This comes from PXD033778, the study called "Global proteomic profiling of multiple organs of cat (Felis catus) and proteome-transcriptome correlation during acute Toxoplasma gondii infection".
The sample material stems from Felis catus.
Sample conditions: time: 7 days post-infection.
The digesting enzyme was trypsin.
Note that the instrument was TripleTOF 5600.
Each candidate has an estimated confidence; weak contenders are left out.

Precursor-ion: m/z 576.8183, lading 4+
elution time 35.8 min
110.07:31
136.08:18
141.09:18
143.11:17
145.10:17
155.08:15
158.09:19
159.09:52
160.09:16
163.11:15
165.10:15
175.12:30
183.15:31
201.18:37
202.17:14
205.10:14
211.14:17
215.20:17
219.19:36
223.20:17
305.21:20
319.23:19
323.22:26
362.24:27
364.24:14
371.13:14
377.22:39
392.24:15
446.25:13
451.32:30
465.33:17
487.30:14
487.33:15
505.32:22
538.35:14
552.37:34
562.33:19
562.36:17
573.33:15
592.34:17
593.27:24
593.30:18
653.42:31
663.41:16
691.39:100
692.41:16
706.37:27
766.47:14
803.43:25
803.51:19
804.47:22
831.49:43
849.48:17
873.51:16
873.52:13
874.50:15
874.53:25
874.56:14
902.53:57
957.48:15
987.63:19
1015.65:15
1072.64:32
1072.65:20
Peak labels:
902.53 b5
831.49 b4
377.22 y3
1072.64 b7
175.12 y1
706.37 y6
803.43 y7
803.51 a4
593.30 y5
562.36 a2
957.48 y9
573.33 b2-NH3
Matches:
  (itraq8)-RELQALGFQPGPITDTTR, probability 99%
Elemental formula: C94[13C]7H166N29[15N]O31
Explained intensity: 23%
Bond coverage: 9 of 17
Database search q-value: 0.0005
Source protein: LEM domain-containing protein (LEMD2, A0ABI7YTS9)
Precursor neutral mass: 2303.244 Da
Residues the ladder does not order: R1-Q4, L6-G7, F8-Q9, P10-G11, T14-D15